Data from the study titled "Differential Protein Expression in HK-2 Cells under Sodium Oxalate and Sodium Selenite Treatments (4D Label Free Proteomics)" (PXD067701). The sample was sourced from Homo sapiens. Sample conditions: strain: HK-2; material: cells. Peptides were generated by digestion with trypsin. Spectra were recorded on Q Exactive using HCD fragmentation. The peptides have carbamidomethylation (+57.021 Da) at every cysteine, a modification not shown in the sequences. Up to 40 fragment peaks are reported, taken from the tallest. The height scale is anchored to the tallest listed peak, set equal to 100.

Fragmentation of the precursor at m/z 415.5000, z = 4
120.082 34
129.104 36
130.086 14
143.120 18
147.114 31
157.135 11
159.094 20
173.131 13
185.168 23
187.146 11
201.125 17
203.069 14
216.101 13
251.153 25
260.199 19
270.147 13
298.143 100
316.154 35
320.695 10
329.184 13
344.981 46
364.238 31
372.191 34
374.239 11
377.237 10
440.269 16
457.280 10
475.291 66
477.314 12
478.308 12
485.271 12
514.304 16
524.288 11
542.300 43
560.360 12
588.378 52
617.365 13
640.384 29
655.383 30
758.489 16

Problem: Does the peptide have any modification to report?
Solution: No, there is none to report.

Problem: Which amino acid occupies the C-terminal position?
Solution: K, lysine.

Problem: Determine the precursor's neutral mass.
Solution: 1657.971 Da, calculated as (m/z − 1.00728) × 4.

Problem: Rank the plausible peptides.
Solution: LHLLTQEALSIHGVK - 0.99

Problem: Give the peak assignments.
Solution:
- 129.10: y1-18
- 130.09: y1-17
- 147.11: y1
- 251.15: b2
- 320.70: y6^2+
- 364.24: b3
- 377.24: y7^2+
- 440.27: y4
- 560.36: b5-18
- 640.38: y6

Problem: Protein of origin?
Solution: Delta-1-pyrroline-5-carboxylate synthase (ALDH18A1, P54886), residues 516 to 530.